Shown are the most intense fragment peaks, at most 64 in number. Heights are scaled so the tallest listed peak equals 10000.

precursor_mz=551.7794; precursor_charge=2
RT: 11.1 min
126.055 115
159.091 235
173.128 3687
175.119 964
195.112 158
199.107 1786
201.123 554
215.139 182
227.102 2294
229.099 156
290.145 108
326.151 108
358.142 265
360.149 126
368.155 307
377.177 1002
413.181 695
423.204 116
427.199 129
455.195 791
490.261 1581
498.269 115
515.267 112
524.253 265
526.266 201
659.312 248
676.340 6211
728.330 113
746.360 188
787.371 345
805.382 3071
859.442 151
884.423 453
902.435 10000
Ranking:
1. SLPEWLSDR, 99%
Modified residues: none
Calculated monoisotopic mass: 1101.5455 Da
Error: -1.1 ppm
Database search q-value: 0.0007
Neutral mass: 1101.544 Da
Stretches of unproven order: S1-L2
Fragment annotation:
ion	m/z
W immonium	159.091
a2	173.128
y1	175.119
PE-CO internal	199.107
b2	201.123
PE internal	227.102
y2	290.145
y3-NH3	360.149
y3	377.177
PEW internal	413.181
y4	490.261
LPEW internal	526.266
y5-NH3	659.312
y5	676.340
y6-H2O	787.371
y6	805.382
y7-H2O	884.423
y7	902.435

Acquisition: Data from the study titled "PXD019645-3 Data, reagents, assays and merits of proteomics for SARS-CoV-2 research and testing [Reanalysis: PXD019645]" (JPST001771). Sample details: material: cells. The protease here was trypsin. The peptides were measured on Orbitrap Fusion Lumos.